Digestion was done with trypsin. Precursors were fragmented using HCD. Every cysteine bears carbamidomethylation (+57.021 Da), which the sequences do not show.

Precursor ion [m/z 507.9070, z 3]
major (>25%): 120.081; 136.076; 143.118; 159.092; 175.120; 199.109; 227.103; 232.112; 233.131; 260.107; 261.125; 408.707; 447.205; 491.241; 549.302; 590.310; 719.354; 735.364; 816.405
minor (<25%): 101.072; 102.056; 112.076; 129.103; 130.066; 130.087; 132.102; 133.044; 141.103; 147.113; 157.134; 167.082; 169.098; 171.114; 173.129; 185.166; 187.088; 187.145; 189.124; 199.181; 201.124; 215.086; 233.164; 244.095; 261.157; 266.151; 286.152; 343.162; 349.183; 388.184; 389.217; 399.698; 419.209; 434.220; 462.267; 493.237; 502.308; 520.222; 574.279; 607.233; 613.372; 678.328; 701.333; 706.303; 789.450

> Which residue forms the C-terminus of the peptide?
It is arginine (R).

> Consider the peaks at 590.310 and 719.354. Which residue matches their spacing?
The gap equals 129.044 and corresponds to glutamate (E), which has a residue mass of 129.043.

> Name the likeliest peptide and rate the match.
CVPYWPEVGMQR (very strong)

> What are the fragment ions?
mz,ion
101.07,Imm-Q
102.06,Imm-E
133.04,a1
136.08,Imm-Y
159.09,Imm-W
175.12,y1
199.11,int PE-CO
227.10,int PE
232.11,a2
233.13,int PY-CO
260.11,b2
261.13,int PY
286.15,y2-NH3
399.70,y7-H2O++
408.71,y7++
434.22,y3
447.21,int PYW
491.24,y4
493.24,y8-NH3++
520.22,b4
574.28,y9-H2O++
590.31,y5
706.30,b5
719.35,y6
816.41,y7

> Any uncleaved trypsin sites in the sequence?
It has none.